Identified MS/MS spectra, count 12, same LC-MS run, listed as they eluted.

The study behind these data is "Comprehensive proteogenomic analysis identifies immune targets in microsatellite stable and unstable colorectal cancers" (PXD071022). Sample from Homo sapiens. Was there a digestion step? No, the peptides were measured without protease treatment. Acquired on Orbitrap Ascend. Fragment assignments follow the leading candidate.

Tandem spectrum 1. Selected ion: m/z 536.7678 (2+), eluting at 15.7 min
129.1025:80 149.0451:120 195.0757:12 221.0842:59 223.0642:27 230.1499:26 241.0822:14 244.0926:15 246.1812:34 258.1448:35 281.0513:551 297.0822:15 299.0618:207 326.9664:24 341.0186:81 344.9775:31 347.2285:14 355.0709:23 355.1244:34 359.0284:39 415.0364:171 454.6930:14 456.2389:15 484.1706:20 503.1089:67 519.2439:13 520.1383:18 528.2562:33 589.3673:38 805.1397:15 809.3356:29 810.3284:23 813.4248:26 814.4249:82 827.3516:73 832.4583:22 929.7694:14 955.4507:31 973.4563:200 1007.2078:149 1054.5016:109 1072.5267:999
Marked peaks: y2 (246.1812); y3 (347.2285); y5 (589.3673); y7 (832.4583); b2 (241.0822); b3 (355.1244); b4 (484.1706); b7 (827.3516); b8 (955.4507); b7-18 (809.3356); b7-17 (810.3284); precursor-17^2+ (528.2562); precursor (1072.5267)
Candidate peptides:
- (-17.03)-QENENKTKV, highly likely
Calculated monoisotopic mass: 1071.5197 Da; Precursor neutral mass: 1071.521 Da

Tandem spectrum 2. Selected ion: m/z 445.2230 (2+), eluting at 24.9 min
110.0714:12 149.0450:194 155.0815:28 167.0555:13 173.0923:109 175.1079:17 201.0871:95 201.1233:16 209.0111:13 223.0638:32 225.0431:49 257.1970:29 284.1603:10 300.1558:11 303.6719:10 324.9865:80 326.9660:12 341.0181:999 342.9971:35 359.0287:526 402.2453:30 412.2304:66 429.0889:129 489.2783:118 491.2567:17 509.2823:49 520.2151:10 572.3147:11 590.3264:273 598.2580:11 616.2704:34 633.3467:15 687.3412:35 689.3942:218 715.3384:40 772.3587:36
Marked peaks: y2 (175.1079); b6 (616.2704); b7 (715.3384); b8 (772.3587); b6-18 (598.2580); a7 (687.3412)
Candidate peptides:
- REDGGTVGV, highly likely
Calculated monoisotopic mass: 888.4301 Da; Precursor neutral mass: 888.431 Da
Likely interfering peptide: AEVTSGARV, 2+, precursor 445.24. Ions: b2 (201.0871); b3 (300.1558); y4 (402.2453); y5 (489.2783); y6 (590.3264); y7 (689.3942)

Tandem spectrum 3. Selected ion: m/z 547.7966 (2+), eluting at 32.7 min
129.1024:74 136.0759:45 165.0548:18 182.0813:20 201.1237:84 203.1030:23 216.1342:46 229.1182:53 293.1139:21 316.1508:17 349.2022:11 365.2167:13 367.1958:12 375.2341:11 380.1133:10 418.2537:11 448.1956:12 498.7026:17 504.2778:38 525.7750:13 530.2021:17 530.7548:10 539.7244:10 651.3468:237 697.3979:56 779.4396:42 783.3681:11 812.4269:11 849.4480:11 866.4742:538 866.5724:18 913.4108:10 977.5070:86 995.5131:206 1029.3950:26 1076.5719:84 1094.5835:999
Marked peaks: y3 (375.2341); y4 (504.2778); y5 (651.3468); y6 (779.4396); y7 (866.4742); y8 (995.5131); b2 (229.1182); b3 (316.1508); b8 (977.5070); y7-17 (849.4480); a2 (201.1237); precursor (1094.5835); SK internal (216.1342)
Candidate peptides:
- VESKFERTV, almost certain
Calculated monoisotopic mass: 1093.5768 Da; Precursor neutral mass: 1093.579 Da

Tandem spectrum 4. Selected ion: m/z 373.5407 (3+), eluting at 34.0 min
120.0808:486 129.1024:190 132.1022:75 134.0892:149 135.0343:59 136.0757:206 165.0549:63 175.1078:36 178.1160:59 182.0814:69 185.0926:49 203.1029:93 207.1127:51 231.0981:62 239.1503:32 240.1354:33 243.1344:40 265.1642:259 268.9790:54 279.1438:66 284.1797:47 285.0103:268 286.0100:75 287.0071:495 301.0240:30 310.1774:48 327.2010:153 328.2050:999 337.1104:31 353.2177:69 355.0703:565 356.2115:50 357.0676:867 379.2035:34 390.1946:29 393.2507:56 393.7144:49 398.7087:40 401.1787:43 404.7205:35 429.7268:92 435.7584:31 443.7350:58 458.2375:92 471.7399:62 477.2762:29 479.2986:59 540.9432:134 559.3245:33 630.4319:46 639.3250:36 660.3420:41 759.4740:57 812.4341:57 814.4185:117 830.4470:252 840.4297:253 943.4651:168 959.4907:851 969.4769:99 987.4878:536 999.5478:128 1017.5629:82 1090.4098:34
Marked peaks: y1 (132.1022); y5 (630.4319); y6 (759.4740); y8 (1017.5629); b2 (231.0981); y7-18^2+ (435.7584); y8-18 (999.5478); a2 (203.1029)
Candidate peptides:
- TEEEKRTLI, highly likely
Calculated monoisotopic mass: 1117.5979 Da; Precursor neutral mass: 1117.600 Da

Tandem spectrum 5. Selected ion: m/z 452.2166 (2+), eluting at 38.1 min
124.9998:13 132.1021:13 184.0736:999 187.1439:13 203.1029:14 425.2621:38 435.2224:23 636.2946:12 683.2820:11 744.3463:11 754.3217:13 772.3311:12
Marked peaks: y1 (132.1021); y4 (435.2224); b7 (772.3311); b6-18 (683.2820); b7-18 (754.3217); a2 (203.1029)
Candidate peptides:
- TETHMTAI, highly likely
Calculated monoisotopic mass: 902.4168 Da; Precursor neutral mass: 902.419 Da

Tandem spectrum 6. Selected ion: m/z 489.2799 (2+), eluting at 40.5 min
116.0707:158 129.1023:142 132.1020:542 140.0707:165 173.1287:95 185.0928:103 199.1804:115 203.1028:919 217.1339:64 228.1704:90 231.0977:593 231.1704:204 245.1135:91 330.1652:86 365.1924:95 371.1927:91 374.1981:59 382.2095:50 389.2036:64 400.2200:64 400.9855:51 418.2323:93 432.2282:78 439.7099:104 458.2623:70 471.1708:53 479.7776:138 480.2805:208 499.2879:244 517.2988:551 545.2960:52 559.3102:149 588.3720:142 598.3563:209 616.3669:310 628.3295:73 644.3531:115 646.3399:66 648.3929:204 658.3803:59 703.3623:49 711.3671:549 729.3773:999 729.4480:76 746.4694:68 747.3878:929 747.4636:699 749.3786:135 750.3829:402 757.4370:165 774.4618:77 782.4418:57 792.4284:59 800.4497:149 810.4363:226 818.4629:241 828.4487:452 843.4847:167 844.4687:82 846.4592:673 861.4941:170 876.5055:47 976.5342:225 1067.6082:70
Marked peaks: y1 (132.1020); y2 (231.1704); y6 (648.3929); y7 (747.4636); y8 (876.5055); b2 (231.0977); b3 (330.1652); b4 (458.2623); b5 (559.3102); b6 (646.3399); b7 (747.3878); b7^2+ (374.1981); b8 (846.4592); y7-18 (729.4480); b6-18 (628.3295); b7-18 (729.3773); b7-18^2+ (365.1924); b8-18 (828.4487); a2 (203.1028); a8 (818.4629); precursor-18^2+ (480.2805); VK internal (228.1704); TSTV internal (389.2036); KTST internal (418.2323)
Candidate peptides:
- TEVKTSTVI, almost certain
Calculated monoisotopic mass: 976.5441 Da; Precursor neutral mass: 976.545 Da

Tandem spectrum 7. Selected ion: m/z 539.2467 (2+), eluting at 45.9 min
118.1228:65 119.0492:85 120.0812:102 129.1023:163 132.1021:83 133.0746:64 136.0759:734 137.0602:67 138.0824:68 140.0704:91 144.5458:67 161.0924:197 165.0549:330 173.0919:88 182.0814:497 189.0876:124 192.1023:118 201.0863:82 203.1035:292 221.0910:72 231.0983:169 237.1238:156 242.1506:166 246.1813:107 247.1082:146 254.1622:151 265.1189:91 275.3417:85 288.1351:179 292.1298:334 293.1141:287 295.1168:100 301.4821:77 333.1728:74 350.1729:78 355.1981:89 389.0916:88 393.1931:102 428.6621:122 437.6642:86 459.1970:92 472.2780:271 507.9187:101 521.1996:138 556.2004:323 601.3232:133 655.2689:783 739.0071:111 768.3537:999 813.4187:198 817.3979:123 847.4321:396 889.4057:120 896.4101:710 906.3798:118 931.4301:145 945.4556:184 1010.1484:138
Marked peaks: y1 (182.0814); y7 (889.4057); b2 (189.0876); b5 (556.2004); b6 (655.2689); b7 (768.3537); b8 (896.4101); y2-18 (292.1298); y2-17 (293.1141); a2 (161.0924); IQ internal (242.1506); imm. Y (136.0759)
Candidate peptides:
- TSDDHVIQY, almost certain
Calculated monoisotopic mass: 1076.4775 Da; Precursor neutral mass: 1076.479 Da

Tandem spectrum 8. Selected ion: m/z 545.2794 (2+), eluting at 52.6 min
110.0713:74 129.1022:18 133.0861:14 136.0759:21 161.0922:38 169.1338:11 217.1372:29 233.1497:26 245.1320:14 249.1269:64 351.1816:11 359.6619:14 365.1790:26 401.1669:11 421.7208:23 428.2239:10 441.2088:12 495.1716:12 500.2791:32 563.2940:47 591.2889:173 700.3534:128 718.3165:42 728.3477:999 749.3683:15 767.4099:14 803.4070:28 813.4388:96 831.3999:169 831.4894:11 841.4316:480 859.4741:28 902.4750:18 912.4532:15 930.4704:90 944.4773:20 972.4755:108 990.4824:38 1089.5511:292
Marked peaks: y2 (249.1269); y6 (749.3683); b4 (428.2239); b5 (591.2889); b6 (728.3477); b7 (841.4316); b8 (972.4755); a5 (563.2940); a6 (700.3534); a7 (813.4388); a8 (944.4773); precursor (1089.5511); IM-28 internal (217.1372); IM internal (245.1320); imm. H (110.0713); imm. Y (136.0759)
Candidate peptides:
- RPSSYHIMV, almost certain
Calculated monoisotopic mass: 1088.5437 Da; Precursor neutral mass: 1088.544 Da

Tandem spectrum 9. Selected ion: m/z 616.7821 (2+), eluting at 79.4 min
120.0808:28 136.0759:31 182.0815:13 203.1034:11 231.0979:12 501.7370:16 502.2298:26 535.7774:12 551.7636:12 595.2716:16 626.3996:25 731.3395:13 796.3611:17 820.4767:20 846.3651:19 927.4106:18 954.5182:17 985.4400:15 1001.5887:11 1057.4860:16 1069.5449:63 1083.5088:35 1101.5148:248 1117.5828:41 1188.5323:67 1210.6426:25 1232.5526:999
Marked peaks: y5 (731.3395); y6 (846.3651); y7^2+ (501.7370); b2 (231.0979); b4 (502.2298); b6 (796.3611); b7 (927.4106); b8 (1083.5088); y7-17 (985.4400); a2 (203.1034); precursor (1232.5526); imm. F (120.0808)
Candidate peptides:
- TERDFFMRM, highly likely
Calculated monoisotopic mass: 1231.5478 Da; Precursor neutral mass: 1231.550 Da

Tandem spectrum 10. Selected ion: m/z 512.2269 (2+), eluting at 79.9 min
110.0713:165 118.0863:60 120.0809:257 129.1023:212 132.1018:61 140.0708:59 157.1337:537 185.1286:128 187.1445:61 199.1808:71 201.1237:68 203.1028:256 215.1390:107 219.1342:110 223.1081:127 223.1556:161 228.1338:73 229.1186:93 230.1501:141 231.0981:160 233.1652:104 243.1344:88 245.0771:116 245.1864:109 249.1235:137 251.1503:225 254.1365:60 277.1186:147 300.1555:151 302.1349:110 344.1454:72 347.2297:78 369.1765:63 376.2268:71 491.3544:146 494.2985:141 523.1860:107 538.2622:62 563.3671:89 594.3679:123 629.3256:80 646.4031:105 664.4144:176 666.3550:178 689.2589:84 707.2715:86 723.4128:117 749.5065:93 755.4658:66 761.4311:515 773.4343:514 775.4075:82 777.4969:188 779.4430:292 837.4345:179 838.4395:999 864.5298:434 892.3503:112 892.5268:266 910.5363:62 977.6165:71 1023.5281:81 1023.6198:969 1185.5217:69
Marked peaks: y1 (132.1018); b2 (277.1186); b4 (523.1860); b6 (707.2715); b8 (892.3503); y2-17 (243.1344); y3-17 (300.1555); b6-18 (689.2589); a2 (249.1235); imm. F (120.0809)
Candidate peptides:
- FEMDPSGQL, highly likely
Calculated monoisotopic mass: 1022.4379 Da; Precursor neutral mass: 1022.439 Da

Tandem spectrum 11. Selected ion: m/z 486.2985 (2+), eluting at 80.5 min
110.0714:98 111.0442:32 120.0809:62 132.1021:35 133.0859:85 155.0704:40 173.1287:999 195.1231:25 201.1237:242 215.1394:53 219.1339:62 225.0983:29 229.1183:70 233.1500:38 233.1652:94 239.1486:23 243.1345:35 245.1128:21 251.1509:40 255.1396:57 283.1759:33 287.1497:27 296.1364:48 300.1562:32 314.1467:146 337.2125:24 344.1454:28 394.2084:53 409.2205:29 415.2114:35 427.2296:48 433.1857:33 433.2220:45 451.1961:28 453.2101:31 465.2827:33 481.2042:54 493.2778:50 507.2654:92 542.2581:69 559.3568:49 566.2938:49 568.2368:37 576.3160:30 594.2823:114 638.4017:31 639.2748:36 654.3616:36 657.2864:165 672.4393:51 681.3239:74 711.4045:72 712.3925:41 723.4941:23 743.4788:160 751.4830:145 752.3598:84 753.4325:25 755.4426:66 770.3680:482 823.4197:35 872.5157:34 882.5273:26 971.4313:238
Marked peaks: y1 (132.1021); y5 (559.3568); y6 (672.4393); y7 (743.4788); y8 (872.5157); b2 (229.1183); b3 (300.1562); a2 (201.1237)
Candidate peptides:
- VEALTLRGI, highly likely
Calculated monoisotopic mass: 970.5811 Da; Precursor neutral mass: 970.582 Da

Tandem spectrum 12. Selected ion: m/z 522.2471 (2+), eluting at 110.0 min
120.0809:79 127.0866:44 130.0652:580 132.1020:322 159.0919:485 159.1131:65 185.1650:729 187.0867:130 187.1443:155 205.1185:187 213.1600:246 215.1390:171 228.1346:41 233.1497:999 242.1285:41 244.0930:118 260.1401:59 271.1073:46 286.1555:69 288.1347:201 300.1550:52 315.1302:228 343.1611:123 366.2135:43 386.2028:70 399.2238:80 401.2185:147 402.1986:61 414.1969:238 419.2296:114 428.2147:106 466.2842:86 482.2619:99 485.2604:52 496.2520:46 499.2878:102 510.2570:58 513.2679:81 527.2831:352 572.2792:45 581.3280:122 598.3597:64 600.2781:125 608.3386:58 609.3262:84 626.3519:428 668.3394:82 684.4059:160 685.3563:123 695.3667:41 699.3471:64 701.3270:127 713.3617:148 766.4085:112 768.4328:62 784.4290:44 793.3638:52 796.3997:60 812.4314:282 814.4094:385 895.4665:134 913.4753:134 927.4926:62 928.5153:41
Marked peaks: y4 (527.2831); y6 (701.3270); b2 (244.0930); b3 (343.1611); b4 (414.1969); a4 (386.2028); imm. F (120.0809)
Candidate peptides:
- DQVACLTFF, highly likely
Calculated monoisotopic mass: 1042.4794 Da; Precursor neutral mass: 1042.480 Da